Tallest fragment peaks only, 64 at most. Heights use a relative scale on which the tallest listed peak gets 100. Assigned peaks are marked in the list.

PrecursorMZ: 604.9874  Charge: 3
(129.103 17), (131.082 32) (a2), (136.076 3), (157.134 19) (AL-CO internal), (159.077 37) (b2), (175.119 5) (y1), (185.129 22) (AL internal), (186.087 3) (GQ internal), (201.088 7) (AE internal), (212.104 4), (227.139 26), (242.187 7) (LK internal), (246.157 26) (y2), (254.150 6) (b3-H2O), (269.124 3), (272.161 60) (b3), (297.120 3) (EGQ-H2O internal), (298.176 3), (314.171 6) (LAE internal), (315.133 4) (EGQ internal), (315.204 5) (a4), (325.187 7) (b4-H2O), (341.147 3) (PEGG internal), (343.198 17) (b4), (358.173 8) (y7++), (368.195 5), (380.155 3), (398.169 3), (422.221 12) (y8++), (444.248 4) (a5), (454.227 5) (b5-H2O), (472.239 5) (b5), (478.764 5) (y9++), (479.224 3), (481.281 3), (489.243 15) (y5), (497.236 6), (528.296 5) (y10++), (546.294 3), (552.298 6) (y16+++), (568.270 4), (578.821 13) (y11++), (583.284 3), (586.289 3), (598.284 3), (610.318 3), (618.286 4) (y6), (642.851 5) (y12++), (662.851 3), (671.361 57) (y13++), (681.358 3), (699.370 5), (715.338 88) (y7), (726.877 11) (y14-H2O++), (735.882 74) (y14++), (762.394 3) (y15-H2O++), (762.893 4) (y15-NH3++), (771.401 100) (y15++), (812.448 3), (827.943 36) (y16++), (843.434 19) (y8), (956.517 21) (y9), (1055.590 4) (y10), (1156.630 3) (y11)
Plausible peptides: {"SALAEGQTVLKPEGGEAR": 0.99}
Formula: C76H129N23O28 | Precursor mass error: +1.4 ppm | Matched intensity: 88% | Protein match: E3 ubiquitin-protein ligase RNF19B (RNF19B, Q6ZMZ0) | Location: 714-731 | Measured neutral mass: 1811.940 Da | Stretches of unproven order: S1-A2, G14-E16

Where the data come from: Taxonomy: Homo sapiens. Which fragmentation method? HCD.